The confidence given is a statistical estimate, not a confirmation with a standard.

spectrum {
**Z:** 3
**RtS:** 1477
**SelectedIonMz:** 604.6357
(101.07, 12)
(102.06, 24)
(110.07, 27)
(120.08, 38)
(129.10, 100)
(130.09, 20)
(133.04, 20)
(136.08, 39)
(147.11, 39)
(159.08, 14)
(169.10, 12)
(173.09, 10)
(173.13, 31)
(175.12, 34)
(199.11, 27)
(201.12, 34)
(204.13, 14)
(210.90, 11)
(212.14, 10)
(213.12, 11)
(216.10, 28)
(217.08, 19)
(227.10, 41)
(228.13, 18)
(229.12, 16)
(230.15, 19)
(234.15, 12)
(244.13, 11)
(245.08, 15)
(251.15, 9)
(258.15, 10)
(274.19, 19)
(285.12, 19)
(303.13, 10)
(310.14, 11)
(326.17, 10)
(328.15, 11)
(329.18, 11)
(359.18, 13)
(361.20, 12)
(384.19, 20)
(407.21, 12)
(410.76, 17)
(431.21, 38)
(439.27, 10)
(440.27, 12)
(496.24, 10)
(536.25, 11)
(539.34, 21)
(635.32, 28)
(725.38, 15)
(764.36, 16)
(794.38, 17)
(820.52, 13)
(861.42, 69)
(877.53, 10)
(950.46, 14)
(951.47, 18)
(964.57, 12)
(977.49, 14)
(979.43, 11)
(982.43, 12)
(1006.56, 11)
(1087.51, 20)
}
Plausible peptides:
  TKPAPTEPEPEVETMR: 0.99
Chemical formula: C77H126N20O28S; Monoisotopic mass: 1810.8771 Da; Precursor error: +4.5 ppm; Bonds covered: 8 of 15; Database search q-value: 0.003; Source protein: Synaptic vesicle membrane protein VAT-1 homolog (LOC116295166, A0A6P8I1L8); Order not fixed by the main ion series: T1-K2, P3-E7, P8-E9, T14-M15
Annotated peaks: Imm-E at 102.06, y1 at 175.12, b2-H2O at 212.14, b2-NH3 at 213.12, b2 at 230.15, internal-PTE-H2O at 310.14, internal-PEV at 326.17, internal-PTE at 328.15, y3 at 407.21, y7^2 at 431.21, internal-PAPTE at 496.24, y4 at 536.25, y5 at 635.32, b7 at 725.38, y6 at 764.36, y7 at 861.42, b9 at 951.47, y9 at 1087.51

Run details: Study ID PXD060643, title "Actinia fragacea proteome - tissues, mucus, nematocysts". The sample was sourced from Actinia fragacea. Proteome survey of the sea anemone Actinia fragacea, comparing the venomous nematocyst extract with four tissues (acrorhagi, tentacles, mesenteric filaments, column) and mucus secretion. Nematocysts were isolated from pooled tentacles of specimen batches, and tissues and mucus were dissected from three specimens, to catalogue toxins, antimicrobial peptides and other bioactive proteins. Experimental condition: extract: SDT buffer protein extract, trypsin digest. Proteolytic enzyme: trypsin. The instrument in this experiment was Q Exactive HF; ions were fragmented by HCD.